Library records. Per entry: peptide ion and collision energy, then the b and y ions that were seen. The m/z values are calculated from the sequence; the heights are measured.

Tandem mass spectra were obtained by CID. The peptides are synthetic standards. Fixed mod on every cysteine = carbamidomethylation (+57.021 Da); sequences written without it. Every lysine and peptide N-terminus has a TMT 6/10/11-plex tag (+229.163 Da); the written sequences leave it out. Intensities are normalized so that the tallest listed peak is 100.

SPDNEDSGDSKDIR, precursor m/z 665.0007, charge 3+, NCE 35
288.203	42	y2
317.202	2	b1
424.264	11	y5²⁺
529.282	11	b3
553.804	35	y8²⁺
611.317	4	y9²⁺
643.325	3	b4
732.860	8	y11²⁺
772.367	3	b5
795.886	1	b11²⁺
838.900	8	y13²⁺
853.399	100	b12²⁺
887.394	17	b6
909.942	5	b13²⁺
1146.475	8	b9

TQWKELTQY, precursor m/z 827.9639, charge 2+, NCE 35
331.218	4	b1
411.187	1	y3
459.276	8	b2
501.810	10	b4²⁺
566.332	57	b5²⁺
622.874	50	b6²⁺
645.356	6	b3
662.859	1	y8²⁺
673.398	54	b7²⁺
737.427	100	b8²⁺
1002.614	5	b4
1010.572	9	y6
1131.656	6	b5
1196.651	9	y7
1244.740	8	b6
1324.710	5	y8
1345.788	4	b7

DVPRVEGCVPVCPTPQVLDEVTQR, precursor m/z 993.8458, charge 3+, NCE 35
303.178	1	y2
345.197	6	b1
404.225	4	y3
444.266	7	b2
463.269	17	b6²⁺
491.780	1	b7²⁺
503.294	13	y4
571.795	17	b8²⁺
592.817	19	y10²⁺
621.329	31	b9²⁺
632.336	40	y5
643.341	3	y11²⁺
669.856	23	b10²⁺
691.867	9	y12²⁺
697.419	4	b4
719.390	47	b11²⁺
747.363	13	y6
771.883	21	y13²⁺
796.488	6	b5
799.405	97	b12²⁺
821.417	10	y14²⁺
847.931	6	b13²⁺
860.447	26	y7
869.943	29	y15²⁺
898.455	61	b14²⁺
919.477	6	y16²⁺
925.530	20	b6
946.982	4	b15²⁺
959.516	33	y8
982.552	6	b7
1011.011	6	b16²⁺
1028.004	6	y18²⁺
1060.545	20	b17²⁺
1087.574	6	y9
1092.525	4	y19²⁺
1117.087	7	b18²⁺
1142.583	3	b8
1174.601	84	b19²⁺
1184.627	90	y10
1239.122	20	b20²⁺
1241.651	60	b9
1268.636	20	y22²⁺
1285.675	9	y11
1288.656	19	b21²⁺
1318.170	26	y23²⁺
1338.704	9	b10
1382.727	100	y12
1403.209	9	b23²⁺
1437.772	31	b11
1542.758	17	y13
1597.803	6	b12
1641.827	4	y14
1738.879	13	y15
1795.903	9	b14

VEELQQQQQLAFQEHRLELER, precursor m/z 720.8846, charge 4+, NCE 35
329.239	2	b1
330.190	1	y5²⁺
403.883	2	y9³⁺
408.240	5	y6²⁺
417.246	2	y3
452.905	1	y10³⁺
458.281	10	b2
476.770	10	y7²⁺
514.279	6	y12³⁺
541.291	6	y8²⁺
556.965	1	y13³⁺
587.324	55	b3
599.652	5	y14³⁺
605.320	9	y9²⁺
642.338	9	y15³⁺
659.372	2	y5
678.855	75	y10²⁺
685.024	31	y16³⁺
700.408	67	b4
714.373	41	y11²⁺
741.389	4	b16³⁺
765.405	3	y18³⁺
770.915	91	y12²⁺
779.083	3	b17³⁺
815.473	3	y6
828.466	60	b5
834.944	100	y13²⁺
859.792	3	b19³⁺
898.974	100	y14²⁺
902.806	17	b20³⁺
956.525	33	b6
963.003	61	y15²⁺
1027.032	42	y16²⁺
1084.584	12	b7
1091.062	3	y17²⁺
1212.642	4	b8

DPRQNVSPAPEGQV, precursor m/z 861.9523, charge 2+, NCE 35
345.197	55	b1
442.250	1	b2
513.780	1	b7²⁺
529.262	15	y5
598.351	4	b3
600.299	2	y6
646.351	2	b10²⁺
689.857	1	y13²⁺
697.352	11	y7
710.873	21	b11²⁺
726.410	2	b4
739.383	3	b12²⁺
784.384	5	y8
803.413	24	b13²⁺
840.453	3	b5
939.521	6	b6
1026.553	5	b7
1123.606	2	b8
1194.643	10	b9
1378.707	100	y13

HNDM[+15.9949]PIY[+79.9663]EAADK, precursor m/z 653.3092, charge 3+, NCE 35
298.653	1	b3²⁺
367.229	1	b1
372.171	6	b4²⁺
376.276	20	y1
420.697	2	b5²⁺
477.239	18	b6²⁺
491.303	42	y2
562.340	48	y3
596.299	7	b3
598.754	49	b7²⁺
608.297	31	y8²⁺
633.377	25	y4
663.275	40	b8²⁺
681.814	5	y9²⁺
698.794	100	b9²⁺
734.312	41	b10²⁺
743.334	25	b4
762.419	16	y5
791.826	24	b11²⁺
796.349	1	y11²⁺
953.471	6	b6
1005.449	11	y6

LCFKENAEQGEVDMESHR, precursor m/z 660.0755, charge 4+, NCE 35
258.778	2	y6³⁺
312.178	7	y2
330.150	10	y5²⁺
334.815	2	y8³⁺
343.254	10	b1
353.822	1	y9³⁺
387.664	16	y6²⁺
399.210	29	y3
437.198	21	y7²⁺
439.523	2	y11³⁺
463.202	7	y12³⁺
501.719	10	y8²⁺
503.285	12	b2
504.309	48	b4²⁺
528.253	39	y4
530.230	33	y9²⁺
544.230	11	y14³⁺
568.831	28	b5²⁺
594.259	22	y10²⁺
625.852	52	b6²⁺
650.353	17	b3
661.371	4	b7²⁺
663.316	1	y15³⁺
694.299	12	y12²⁺
712.339	27	y16³⁺
725.892	79	b8²⁺
751.320	7	y13²⁺
765.683	9	y17³⁺
774.320	100	y6
789.921	59	b9²⁺
815.842	13	y14²⁺
818.432	57	b10²⁺
821.728	23	b17³⁺
873.388	48	y7
882.953	78	b11²⁺
932.487	26	b12²⁺
990.001	48	b13²⁺
1002.431	9	y8
1007.611	2	b4
1055.521	5	b14²⁺
1059.452	20	y9
1120.042	4	b15²⁺
1148.020	1	y17²⁺
1163.558	17	b16²⁺
1187.511	2	y10

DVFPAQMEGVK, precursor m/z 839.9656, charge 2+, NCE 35
345.197	33	b1
376.276	20	y1
444.266	40	b2
475.344	3	y2
532.366	29	y3
591.334	67	b3
618.336	5	y9²⁺
661.408	11	y4
688.387	4	b4
759.424	7	b5
792.449	16	y5
887.482	13	b6
920.507	7	y6
991.544	6	y7
1018.523	7	b7
1088.597	100	y8
1147.566	18	b8
1204.587	5	b9
1235.666	28	y9
1303.655	13	b10
1334.734	10	y10

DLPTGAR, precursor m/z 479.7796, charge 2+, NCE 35
175.119	21	y1
246.156	2	y2
303.178	3	y3
345.197	86	b1
404.225	2	y4
458.281	81	b2
501.278	30	y5
555.334	4	b3
614.362	100	y6
656.382	23	b4
713.403	33	b5
784.440	40	b6

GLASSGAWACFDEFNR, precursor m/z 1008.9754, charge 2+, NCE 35
287.192	4	b1
400.276	22	b2
436.230	14	y3
471.313	32	b3
529.722	3	y8²⁺
558.345	24	b4
565.273	86	y4
622.761	1	y9²⁺
645.377	20	b5
680.300	12	y5
702.398	21	b6
730.307	1	y12²⁺
773.435	43	b7
809.341	1	y14²⁺
827.368	13	y6
865.883	3	y15²⁺
959.515	54	b8
987.399	30	y7
1030.552	32	b9
1058.436	33	y8
1190.583	17	b10
1244.515	38	y9
1315.552	11	y10
1337.651	13	b11
1372.574	30	y11
1452.678	100	b12
1459.606	24	y12
1546.638	37	y13
1581.720	24	b13
1617.675	22	y14
1728.789	4	b14
1730.759	4	y15
1842.832	11	b15

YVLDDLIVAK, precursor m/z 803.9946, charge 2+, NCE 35
376.276	30	y1
393.234	31	b1
447.313	44	y2
492.302	32	b2
546.381	49	y3
605.386	22	b3
659.465	29	y4
720.413	83	b4
772.549	80	y5
835.440	100	b5
887.576	76	y6
948.524	48	b6
1002.603	34	y7
1061.608	55	b7
1115.687	42	y8
1160.676	40	b8
1214.756	32	y9
1231.714	20	b9